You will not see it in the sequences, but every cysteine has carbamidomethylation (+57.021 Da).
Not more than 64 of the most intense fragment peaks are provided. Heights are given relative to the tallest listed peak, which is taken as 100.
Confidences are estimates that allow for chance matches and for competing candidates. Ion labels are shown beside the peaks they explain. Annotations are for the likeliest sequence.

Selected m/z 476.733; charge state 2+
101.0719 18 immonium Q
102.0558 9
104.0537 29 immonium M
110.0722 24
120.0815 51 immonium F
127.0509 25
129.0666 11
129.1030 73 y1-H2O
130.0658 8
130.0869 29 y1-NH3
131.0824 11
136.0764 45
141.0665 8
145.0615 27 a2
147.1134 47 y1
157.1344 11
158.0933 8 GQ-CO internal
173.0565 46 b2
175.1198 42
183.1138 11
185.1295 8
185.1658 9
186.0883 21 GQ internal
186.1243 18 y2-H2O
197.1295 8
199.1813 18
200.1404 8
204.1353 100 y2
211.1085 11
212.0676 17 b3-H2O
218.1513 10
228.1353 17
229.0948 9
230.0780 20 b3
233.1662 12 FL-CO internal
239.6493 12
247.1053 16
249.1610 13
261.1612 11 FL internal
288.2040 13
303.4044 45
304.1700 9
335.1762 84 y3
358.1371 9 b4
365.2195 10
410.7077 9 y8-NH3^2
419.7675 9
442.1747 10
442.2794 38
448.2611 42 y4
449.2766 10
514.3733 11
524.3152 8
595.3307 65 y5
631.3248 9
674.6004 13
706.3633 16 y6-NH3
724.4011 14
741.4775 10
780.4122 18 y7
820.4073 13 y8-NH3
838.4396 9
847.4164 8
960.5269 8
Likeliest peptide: N[Deamidated]GGQFLMGK
Probability correct: 98%
Modified residues: deamidation on N1
Chemical formula: C41H65N11O13S
Monoisotopic mass: 951.4484 Da
Intensity explained: 58%
Bond coverage: 7 of 8
Taxon: Drosophila melanogaster
Stretches of unproven order: N1-G2

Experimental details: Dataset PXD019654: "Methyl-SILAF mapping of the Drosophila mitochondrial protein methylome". Source organism: Drosophila melanogaster. Larvae grown on holidic food with light or isotope-labelled serine; total larval proteins reduced, alkylated, trypsin-digested, desalted on C18; LC-MS/MS on Q Exactive HF. Digestion: trypsin. The fragments were produced by HCD.